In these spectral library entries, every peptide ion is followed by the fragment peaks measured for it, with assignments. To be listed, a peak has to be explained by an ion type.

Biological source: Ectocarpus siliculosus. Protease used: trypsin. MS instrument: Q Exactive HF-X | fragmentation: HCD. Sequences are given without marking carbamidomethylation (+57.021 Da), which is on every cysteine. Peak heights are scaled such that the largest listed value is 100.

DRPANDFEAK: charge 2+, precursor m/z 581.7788
mz:84.08 int:40 immonium K-NH3
mz:102.06 int:20 immonium E
mz:120.08 int:23 immonium F
mz:129.10 int:100 y1-H2O
mz:130.09 int:30 y1-NH3
mz:147.11 int:72 y1
mz:200.14 int:17 y2-H2O
mz:201.12 int:11 y2-NH3
mz:218.15 int:90 y2
mz:255.11 int:14 b2-NH3
mz:272.13 int:12 b2
mz:494.26 int:12 y4
mz:524.27 int:27 y9++
mz:572.78 int:11 prec-H2O++
mz:573.26 int:9 prec-NH3++
mz:669.29 int:33 b6
mz:816.36 int:10 b7
mz:917.41 int:10 a8
mz:945.40 int:33 b8
mz:1016.45 int:15 b9
Estimated probability: 99%